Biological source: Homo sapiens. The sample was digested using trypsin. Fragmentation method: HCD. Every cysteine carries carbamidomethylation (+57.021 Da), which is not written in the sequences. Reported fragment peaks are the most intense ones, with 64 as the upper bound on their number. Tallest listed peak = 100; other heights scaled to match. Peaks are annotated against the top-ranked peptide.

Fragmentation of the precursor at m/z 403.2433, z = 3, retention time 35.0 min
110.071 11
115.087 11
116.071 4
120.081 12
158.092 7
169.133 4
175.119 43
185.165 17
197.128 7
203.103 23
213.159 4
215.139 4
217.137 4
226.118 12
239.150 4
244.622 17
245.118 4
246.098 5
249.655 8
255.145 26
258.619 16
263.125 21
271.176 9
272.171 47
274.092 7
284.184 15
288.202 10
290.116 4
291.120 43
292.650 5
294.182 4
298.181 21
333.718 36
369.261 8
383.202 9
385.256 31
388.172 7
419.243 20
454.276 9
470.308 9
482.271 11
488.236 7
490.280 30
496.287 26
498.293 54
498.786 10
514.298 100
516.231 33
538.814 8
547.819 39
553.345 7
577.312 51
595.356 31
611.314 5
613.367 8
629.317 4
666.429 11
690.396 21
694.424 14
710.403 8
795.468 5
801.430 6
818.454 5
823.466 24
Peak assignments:
514.298 → y4
272.171 → y2
175.119 → y1
547.819 → y9^2+
385.256 → y3
595.356 → b5
496.287 → y4-H2O
255.145 → y2-NH3
823.466 → b7
298.181 → b5^2+
185.165 → a2
694.424 → b6
666.429 → a6
482.271 → VREP internal
383.202 → REP internal
249.655 → b4^2+
369.261 → b3
613.367 → y5
538.814 → y9-H2O^2+
197.128 → PV internal
158.092 → y1-NH3
795.468 → a7
169.133 → PV-CO internal
213.159 → b2
Top candidate: LVREPVEIPR
Match probability: 0.99
Modifications: none
Chemical formula: C54H94N16O15
Error: -0.3 ppm
Share of listed intensity explained: 47%
Bond coverage: 9 of 9
Protein's organism: Homo sapiens
Neutral mass: 1206.708 Da
Stretches of unproven order: none